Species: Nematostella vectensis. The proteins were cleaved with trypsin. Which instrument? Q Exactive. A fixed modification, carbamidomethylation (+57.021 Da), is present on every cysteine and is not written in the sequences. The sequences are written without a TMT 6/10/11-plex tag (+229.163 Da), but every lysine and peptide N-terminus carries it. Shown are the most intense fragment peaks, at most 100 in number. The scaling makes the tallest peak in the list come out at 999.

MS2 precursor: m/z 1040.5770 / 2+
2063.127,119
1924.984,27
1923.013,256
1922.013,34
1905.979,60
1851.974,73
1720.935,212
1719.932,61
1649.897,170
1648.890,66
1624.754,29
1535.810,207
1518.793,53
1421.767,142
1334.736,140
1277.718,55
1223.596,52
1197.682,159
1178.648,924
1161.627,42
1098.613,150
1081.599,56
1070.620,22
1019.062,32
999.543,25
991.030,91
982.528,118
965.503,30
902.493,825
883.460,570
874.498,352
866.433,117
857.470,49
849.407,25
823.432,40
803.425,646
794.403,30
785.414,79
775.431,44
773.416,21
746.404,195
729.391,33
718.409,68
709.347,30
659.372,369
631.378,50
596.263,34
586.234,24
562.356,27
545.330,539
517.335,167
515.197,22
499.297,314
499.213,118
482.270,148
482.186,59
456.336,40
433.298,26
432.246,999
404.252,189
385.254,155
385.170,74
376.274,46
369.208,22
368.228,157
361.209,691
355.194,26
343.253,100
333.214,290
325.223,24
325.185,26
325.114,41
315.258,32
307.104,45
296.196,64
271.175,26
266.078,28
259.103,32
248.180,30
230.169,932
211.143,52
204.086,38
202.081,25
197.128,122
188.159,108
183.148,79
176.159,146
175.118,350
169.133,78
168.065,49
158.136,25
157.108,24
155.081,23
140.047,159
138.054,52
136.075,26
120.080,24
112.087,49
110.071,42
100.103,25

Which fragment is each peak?
175.118 -> y1 +R, 385.254 -> y3 +PI, 499.297 -> y4 +N, 729.391 -> y6 +TE, 883.460 -> y8 +PG, 982.528 -> y9 +V, 1081.599 -> y10 +V, 1178.648 -> y11 +P, 1277.718 -> y12 +V, 1334.736 -> y13 +G, 1421.767 -> y14 +S, 1535.810 -> y15 +N, 1648.890 -> y16 +I, 1719.932 -> y17 +A, 361.209 -> b1 +M, 432.246 -> b2 +A, 545.330 -> b3 +I, 659.372 -> b4 +N, 746.404 -> b5 +S, 803.425 -> b6 +G, 902.493 -> b7 +V, 999.543 -> b8 +P, 1098.613 -> b9 +V, 1197.682 -> b10 +V, 157.108 -> y1-H2O, 271.175 -> y2-NH3, 368.228 -> y3-NH3, 482.270 -> y4-NH3, 866.433 -> y8-NH3, 965.503 -> y9-NH3, 1161.627 -> y11-NH3, 1518.793 -> y15-NH3, 785.414 -> b6-H2O, 333.214 -> a1, 404.252 -> a2, 517.335 -> a3, 631.378 -> a4, 718.409 -> a5, 775.431 -> a6, 874.498 -> a7, 1070.620 -> a9, 155.081 -> PG internal, 169.133 -> VP-CO internal, 183.148 -> PI-CO internal, 197.128 -> VP internal, 202.081 -> NS internal, 211.143 -> PI internal, 259.103 -> NSG internal, 296.196 -> VPV internal, 325.185 -> NPI internal, 355.194 -> VPGT internal, 385.170 -> PGTE internal, 499.213 -> PGTEN internal, 596.263 -> PGTENP internal, 112.087 -> R-NH3 immonium, 230.169 -> cleaved tag

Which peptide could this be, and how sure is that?
MAINSGVPVVPGTENPIR
Conf.: near certain, 99%

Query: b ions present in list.
b1, b2, b3, b4, b5, b6, b7, b8, b9 and b10.

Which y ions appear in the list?
y1, y3, y4, y6, y8, y9, y10, y11, y12, y13, y14, y15, y16 and y17.

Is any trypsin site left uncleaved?
The peptide contains none.